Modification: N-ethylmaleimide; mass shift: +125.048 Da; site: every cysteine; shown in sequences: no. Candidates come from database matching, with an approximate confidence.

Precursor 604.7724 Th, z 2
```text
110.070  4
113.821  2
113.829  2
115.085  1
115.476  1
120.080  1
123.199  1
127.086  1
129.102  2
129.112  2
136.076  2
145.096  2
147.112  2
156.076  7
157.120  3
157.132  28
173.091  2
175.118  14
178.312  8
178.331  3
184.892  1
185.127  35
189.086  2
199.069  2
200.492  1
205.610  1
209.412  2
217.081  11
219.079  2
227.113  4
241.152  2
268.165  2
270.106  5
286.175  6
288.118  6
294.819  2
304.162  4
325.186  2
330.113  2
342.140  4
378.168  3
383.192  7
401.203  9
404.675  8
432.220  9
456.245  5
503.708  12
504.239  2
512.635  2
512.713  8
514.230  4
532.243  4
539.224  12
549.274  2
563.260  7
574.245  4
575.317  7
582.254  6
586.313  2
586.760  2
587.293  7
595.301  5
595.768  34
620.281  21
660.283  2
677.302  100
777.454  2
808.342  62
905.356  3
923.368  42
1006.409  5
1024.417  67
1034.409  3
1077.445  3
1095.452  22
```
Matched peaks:
677.302: y6
1024.417: y9
808.342: y7
923.368: y8
185.127: b2
595.768: precursor-H2O(2+)
157.132: a2
1095.452: y10
620.281: y5
175.118: y1
539.224: y10-H2O(2+)
503.708: y9-H2O(2+)
217.081: int TD
401.203: b4
432.220: y3
512.713: y9(2+)
404.675: y7(2+)
563.260: y4
383.192: b4-H2O
286.175: b3
288.118: int ATD
1006.409: y9-H2O
270.106: int ATD-H2O
514.230: b5-H2O
304.162: y2
532.243: b5
1077.445: y10-H2O
905.356: y8-H2O
145.096: int AT-CO
189.086: int TD-CO
268.165: b3-H2O
199.069: int TD-H2O
173.091: int AT
129.112: imm(R)
Peptide: LATDMGGMQER - 99%
Elemental formula: C47H81N15O18S2
Intensity explained: 83%

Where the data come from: Organisms in this study: Yarrowia lipolytica and Rhodotorula toruloides. Proteolysis was carried out with trypsin. Fragmentation by HCD.